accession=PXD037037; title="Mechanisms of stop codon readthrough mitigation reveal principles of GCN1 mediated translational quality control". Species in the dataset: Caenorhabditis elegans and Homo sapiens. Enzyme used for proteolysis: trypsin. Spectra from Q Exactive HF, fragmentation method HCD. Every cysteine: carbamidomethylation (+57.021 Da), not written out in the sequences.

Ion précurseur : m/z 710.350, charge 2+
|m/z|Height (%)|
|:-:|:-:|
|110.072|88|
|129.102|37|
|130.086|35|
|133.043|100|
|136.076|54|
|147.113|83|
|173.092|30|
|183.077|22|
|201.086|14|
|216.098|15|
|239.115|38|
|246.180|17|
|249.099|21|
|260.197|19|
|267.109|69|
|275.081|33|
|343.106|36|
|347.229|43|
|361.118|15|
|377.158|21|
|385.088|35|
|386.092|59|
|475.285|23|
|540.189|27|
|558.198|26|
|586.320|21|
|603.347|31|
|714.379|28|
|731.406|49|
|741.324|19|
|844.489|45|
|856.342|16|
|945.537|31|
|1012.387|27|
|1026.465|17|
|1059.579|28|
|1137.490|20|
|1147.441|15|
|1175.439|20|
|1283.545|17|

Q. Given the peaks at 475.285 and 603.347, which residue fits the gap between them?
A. The residue mass of glutamine (Q) is 128.059, which matches the gap of 128.062.

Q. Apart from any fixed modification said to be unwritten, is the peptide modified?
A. None.

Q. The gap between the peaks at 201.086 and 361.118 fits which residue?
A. The gap equals 160.032 and corresponds to cysteine (C) with carbamidomethylation, which has a residue mass of 160.031.

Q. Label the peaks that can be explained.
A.
147.113 y1+
260.197 y2+
347.229 y3+
475.285 y4+
603.347 y5+
731.406 y6+
844.489 y7+
945.537 y8+
1059.579 y9+
201.086 b2+
361.118 b3+
129.102 y1-H2O+
130.086 y1-NH3+
586.320 y5-NH3+
714.379 y6-NH3+
183.077 b2-H2O+
343.106 b3-H2O+
558.198 b5-H2O+
173.092 a2+
216.098 int(NT)
275.081 int(CN)
133.043 imm(C(cam))

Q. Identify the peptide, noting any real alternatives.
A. EACNTLQQQSLK - confident, 99%

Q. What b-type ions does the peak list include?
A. b2 and b3.